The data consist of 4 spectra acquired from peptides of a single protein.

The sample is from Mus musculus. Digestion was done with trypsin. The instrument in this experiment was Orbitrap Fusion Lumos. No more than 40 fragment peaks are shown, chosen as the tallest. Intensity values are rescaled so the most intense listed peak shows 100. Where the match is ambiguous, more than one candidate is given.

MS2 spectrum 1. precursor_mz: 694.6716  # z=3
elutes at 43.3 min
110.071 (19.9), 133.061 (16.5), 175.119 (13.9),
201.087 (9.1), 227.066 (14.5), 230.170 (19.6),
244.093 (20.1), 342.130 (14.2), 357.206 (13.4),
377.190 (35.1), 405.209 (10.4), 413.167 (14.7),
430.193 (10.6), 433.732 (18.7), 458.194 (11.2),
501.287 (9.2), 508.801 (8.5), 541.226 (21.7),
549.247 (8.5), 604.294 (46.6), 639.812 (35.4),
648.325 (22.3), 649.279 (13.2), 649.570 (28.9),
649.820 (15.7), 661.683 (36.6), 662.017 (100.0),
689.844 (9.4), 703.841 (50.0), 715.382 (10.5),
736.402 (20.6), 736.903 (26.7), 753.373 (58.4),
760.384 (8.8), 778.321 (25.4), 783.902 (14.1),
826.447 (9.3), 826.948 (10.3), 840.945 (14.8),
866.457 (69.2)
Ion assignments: 866.457 (b6) | 753.373 (b5) | 703.841 (b11 2+) | 604.294 (b9 2+) | 639.812 (b10 2+) | 377.190 (b5 2+) | 541.226 (int PEDAQ) | 244.093 (y2-H2O) | 110.071 (Imm-H) | 230.170 (intact tag) | 433.732 (b6 2+) | 133.061 (y1) | 413.167 (int PEDA) | 342.130 (int PED) | 501.287 (b3) | 201.087 (int AE) | 760.384 (b12 2+)
Match: [TMT6plex]-DGVHDIPEDAQLETAEN (0.99)

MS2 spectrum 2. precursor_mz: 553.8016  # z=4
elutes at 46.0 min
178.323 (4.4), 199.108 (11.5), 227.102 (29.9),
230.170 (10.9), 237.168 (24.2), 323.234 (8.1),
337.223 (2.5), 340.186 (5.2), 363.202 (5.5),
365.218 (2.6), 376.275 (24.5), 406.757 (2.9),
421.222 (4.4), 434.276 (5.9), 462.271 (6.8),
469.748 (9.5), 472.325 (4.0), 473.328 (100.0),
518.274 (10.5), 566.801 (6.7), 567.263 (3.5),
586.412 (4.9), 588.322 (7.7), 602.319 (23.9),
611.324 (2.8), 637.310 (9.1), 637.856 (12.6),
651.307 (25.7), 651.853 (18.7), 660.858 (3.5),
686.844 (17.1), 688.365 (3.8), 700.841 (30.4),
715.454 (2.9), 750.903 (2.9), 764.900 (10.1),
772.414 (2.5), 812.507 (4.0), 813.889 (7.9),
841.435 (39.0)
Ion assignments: 473.328 (y2) | 841.435 (b5-H3PO4) | 700.841 (b10 2+) | 227.102 (int PE) | 651.307 (b9 2+) | 376.275 (y1) | 237.168 (y2 2+) | 602.319 (b9-H3PO4 2+) | 651.853 (b10-H3PO4 2+) | 199.108 (int PE-CO) | 230.170 (intact tag) | 518.274 (b7-H3PO4 2+) | 764.900 (b12-H3PO4 2+) | 469.748 (b6-H3PO4 2+) | 813.889 (b12 2+) | 462.271 (int PPPAV) | 566.801 (b8-H3PO4 2+) | 363.202 (int PPPA) | 340.186 (int PEI) | 586.412 (y3) | 421.222 (b5-H3PO4 2+) | 812.507 (y5) | 567.263 (b7 2+) | 406.757 (y5 2+) | 715.454 (y4) | 365.218 (int PPAV) | 772.414 (b4)
Match: [TMT6plex]-QREES[Phospho]PPPAVPEIPK[TMT6plex] (0.99)

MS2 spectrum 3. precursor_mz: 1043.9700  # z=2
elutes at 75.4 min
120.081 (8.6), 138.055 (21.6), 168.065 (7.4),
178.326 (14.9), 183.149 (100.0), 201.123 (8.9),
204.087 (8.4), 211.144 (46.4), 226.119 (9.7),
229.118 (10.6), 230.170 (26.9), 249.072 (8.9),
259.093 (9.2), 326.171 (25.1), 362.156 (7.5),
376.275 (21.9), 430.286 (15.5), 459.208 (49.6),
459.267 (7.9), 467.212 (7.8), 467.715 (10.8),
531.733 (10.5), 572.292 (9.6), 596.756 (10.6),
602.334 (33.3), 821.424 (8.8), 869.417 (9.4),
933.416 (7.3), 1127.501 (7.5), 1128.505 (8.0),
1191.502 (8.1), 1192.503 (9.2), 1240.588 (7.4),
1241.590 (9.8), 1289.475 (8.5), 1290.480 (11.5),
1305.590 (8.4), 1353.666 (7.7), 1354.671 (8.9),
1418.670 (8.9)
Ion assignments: 459.208 (y4) | 602.334 (b4) | 230.170 (intact tag) | 326.171 (int PID) | 430.286 (b2) | 1290.480 (b9 13C) | 1241.590 (y11-H3PO4 13C) | 572.292 (y5) | 1192.503 (b9-H3PO4 13C) | 249.072 (y2) | 1289.475 (b9) | 1191.502 (b9-H3PO4) | 362.156 (y3) | 1240.588 (y11-H3PO4) | 933.416 (b7-H3PO4)
Match: [TMT6plex]-SLGDM[Oxidation]S[Phospho]DEELLLPIDD (0.99)

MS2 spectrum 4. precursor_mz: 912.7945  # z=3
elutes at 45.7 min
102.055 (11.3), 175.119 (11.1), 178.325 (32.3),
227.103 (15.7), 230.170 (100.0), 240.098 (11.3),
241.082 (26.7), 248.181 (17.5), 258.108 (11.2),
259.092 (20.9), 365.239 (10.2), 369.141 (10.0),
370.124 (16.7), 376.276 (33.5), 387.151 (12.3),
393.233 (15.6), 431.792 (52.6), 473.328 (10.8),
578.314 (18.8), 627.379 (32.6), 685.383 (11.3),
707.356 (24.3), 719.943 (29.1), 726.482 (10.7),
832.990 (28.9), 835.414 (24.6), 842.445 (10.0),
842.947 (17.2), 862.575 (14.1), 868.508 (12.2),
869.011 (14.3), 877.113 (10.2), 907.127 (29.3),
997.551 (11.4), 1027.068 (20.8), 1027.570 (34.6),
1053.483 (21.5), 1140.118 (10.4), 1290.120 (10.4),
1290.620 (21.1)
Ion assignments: 230.170 (intact tag) | 431.792 (y3 2+) | 376.276 (y1) | 627.379 (y6 2+) | 835.414 (b5) | 707.356 (b4) | 1053.483 (b6) | 578.314 (b3) | 842.947 (y10 2+ 13C) | 393.233 (b1) | 862.575 (y3) | 102.055 (Imm-E) | 365.239 (a1) | 842.445 (y10 2+)
Match: [TMT6plex]-YGQEQW[Dioxidation]EEGDLYDK[TMT6plex]EK[TMT6plex] (0.90)

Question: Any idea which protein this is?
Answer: Titin (Ttn, A2ASS6).